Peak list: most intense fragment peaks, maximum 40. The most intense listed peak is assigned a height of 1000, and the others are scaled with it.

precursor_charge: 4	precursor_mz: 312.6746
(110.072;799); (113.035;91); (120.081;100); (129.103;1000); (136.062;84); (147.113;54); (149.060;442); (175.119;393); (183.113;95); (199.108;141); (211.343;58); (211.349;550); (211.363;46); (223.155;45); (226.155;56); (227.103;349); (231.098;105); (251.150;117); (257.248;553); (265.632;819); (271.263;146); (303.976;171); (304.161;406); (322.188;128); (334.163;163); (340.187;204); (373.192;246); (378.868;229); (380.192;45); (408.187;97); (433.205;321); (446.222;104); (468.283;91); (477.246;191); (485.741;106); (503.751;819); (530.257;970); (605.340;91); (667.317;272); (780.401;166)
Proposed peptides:
* IKPEIHPEER - 99%
PTMs: none | Molecular formula: C55H90N16O17 | Theoretical neutral mass: 1246.6670 Da | Error: +1.8 ppm | Explained intensity: 62% | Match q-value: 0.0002 | Protein's organism: Mus musculus | Residues whose order the peaks leave open: P3-E4
Identified fragments: 175.119 (y1), 304.161 (y2), 433.205 (y3), 530.257 (y4), 265.632 (y4^2), 667.317 (y5), 334.163 (y5^2), 780.401 (y6), 503.751 (y8^2), 378.868 (y9^3), 468.283 (b4), 446.222 (y7-H2O^2), 199.108 (PE-CO internal), 223.155 (IH-CO internal), 226.155 (KP internal), 227.103 (PE internal), 251.150 (IH internal), 340.187 (PEI internal), 380.192 (EIH internal), 477.246 (PEIH internal), 110.072 (H immonium)

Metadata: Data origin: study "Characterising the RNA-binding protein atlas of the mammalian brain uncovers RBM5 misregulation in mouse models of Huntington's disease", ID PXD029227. The sample analysed here came from Mus musculus. The sample: material: brain hemisphere dissociated cells; genotype: wild type (R6/2 littermate); treatment: UV cross-linked (254 nm); extract: oligo(dT) pull-down of RNA-bound peptides; method: Q Exactive HF, C18 nanoLC, DDA. The protease used was trypsin. The method of fragmentation was HCD.